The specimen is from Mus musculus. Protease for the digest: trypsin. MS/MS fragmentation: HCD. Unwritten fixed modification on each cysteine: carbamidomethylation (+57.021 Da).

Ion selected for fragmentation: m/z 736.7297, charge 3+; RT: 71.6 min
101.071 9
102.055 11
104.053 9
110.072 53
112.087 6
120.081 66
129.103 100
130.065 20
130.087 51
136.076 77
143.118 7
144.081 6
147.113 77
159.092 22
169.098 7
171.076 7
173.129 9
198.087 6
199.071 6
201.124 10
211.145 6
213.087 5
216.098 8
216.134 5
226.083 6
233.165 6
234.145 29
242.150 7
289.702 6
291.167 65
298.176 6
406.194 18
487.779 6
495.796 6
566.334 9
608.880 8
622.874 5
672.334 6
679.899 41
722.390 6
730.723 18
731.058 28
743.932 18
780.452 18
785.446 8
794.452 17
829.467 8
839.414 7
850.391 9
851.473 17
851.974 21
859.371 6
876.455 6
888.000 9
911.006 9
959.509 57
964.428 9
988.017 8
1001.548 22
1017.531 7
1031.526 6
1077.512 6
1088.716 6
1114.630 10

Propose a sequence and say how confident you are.
* SLARRVYATILNAGTNTDGSK, probability 99%

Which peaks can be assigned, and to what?
112.087,imm R-NH3
129.103,y1-H2O
130.087,y1-NH3
136.076,imm Y
147.113,y1
173.129,a2
198.087,int. TN-H2O
201.124,b2
216.098,int. TN
216.134,y2-H2O
234.145,y2
291.167,y3
406.194,y4
566.334,b10^2+
622.874,b11^2+
679.899,b12^2+
730.723,precursor-H2O^3+
731.058,precursor-NH3^3+
743.932,b14^2+
785.446,b15-H2O^2+
794.452,b15^2+
829.467,b7-NH3
850.391,y9
851.473,b16^2+
851.974,b16^2+ M+1
959.509,b18^2+
964.428,y10
988.017,b19^2+
1001.548,b9-NH3
1077.512,y11
1114.630,b10-NH3

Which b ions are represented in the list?
b2, b10, b11, b12, b14, b15, b16, b18 and b19.

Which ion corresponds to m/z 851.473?
You are looking at b16^2+ at m/z 851.473, which corresponds to the first 16 residues (SLARRVYATILNAGTN), charge 2+.